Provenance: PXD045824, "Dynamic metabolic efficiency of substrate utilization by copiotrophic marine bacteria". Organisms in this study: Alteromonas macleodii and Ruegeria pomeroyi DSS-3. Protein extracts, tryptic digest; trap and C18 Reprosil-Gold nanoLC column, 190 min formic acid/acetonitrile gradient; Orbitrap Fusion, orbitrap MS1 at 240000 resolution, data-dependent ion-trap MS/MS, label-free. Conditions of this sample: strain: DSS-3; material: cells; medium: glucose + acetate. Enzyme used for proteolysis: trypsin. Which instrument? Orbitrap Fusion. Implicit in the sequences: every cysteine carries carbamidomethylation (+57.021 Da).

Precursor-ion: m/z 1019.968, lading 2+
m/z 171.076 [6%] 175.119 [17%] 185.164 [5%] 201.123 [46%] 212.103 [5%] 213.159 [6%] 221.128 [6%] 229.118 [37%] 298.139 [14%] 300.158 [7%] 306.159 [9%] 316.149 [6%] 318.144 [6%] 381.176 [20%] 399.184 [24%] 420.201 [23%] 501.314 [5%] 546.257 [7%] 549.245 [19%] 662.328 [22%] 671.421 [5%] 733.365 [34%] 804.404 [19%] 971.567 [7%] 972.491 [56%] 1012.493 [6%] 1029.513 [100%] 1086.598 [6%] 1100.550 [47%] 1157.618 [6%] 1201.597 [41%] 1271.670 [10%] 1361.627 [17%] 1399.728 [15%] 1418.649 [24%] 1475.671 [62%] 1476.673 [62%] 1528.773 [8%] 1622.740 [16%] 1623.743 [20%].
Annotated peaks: 175.119 = y1 +R | 306.159 = y2 +M | 420.201 = y3 +N | 549.245 = y4 +E | 662.328 = y5 +L | 733.365 = y6 +A | 804.404 = y7 +A | 972.491 = y9 +PA | 1029.513 = y10 +G | 1100.550 = y11 +A | 1201.597 = y12 +T | 1361.627 = y13 +C | 1418.649 = y14 +G | 1475.671 = y15 +G | 1622.740 = y16 +F | 229.118 = b2 +DI | 316.149 = b3 +S | 1012.493 = y10-NH3 | 298.139 = b3-H2O | 399.184 = b4-H2O | 546.257 = b5-H2O | 201.123 = a2 | 1476.673 = y15 13C | 1623.743 = y16 13C
Top candidate: DISTFGGCTAGPAAALENMR
Estimated probability: 0.99
Alternatives: none found
Molecular formula: C84H135N25O30S2
Explained intensity: 85%
Source protein: Taurine--pyruvate aminotransferase (tpa, Q5LVM7)
Taxon: Ruegeria pomeroyi
Likely co-fragmented peptide: VLADLEGANADQTAGINIVR [z=2] - 213.159 = b2 | 501.314 = y4 | 671.421 = y6 | 971.567 = y9 | 1157.618 = y11 | 1271.670 = y12 | 1399.728 = y14 | 1528.773 = y15